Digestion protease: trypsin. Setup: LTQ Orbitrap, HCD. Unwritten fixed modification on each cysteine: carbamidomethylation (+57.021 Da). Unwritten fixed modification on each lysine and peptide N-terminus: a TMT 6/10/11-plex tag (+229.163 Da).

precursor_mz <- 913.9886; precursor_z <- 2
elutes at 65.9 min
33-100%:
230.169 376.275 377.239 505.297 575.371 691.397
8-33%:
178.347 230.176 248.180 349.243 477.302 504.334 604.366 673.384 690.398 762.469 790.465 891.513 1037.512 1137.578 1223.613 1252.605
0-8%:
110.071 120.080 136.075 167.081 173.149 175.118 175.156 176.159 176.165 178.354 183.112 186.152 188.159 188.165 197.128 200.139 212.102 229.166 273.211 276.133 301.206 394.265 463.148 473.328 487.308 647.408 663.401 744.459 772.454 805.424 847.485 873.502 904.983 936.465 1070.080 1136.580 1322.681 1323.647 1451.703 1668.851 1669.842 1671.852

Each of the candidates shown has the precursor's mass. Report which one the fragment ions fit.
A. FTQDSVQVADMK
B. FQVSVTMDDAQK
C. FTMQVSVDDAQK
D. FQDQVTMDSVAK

B, sequence FQVSVTMDDAQK. Count of matched b and y ions: 3 for A, 20 for B, 10 for C and 5 for D.

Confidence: 99%
Explained peaks: F immonium = 120.080, tag ion = 230.169, a1 = 349.243, y1 = 376.275, b1 = 377.239, int. TMDD = 463.148, a2 = 477.302, y2-17 = 487.308, y2 = 504.334, b2 = 505.297, y3 = 575.371, b3 = 604.366, a4 = 663.401, b4-18 = 673.384, y4 = 690.398, b4 = 691.397, a5 = 762.469, b5-18 = 772.454, b5 = 790.465, y5 = 805.424, b6-18 = 873.502, b6 = 891.513, p-18^2 = 904.983, y6 = 936.465, y7 = 1037.512, y8 = 1136.580, b8 = 1137.578, y9 = 1223.613, b9 = 1252.605, y10 = 1322.681, b10 = 1323.647, b11 = 1451.703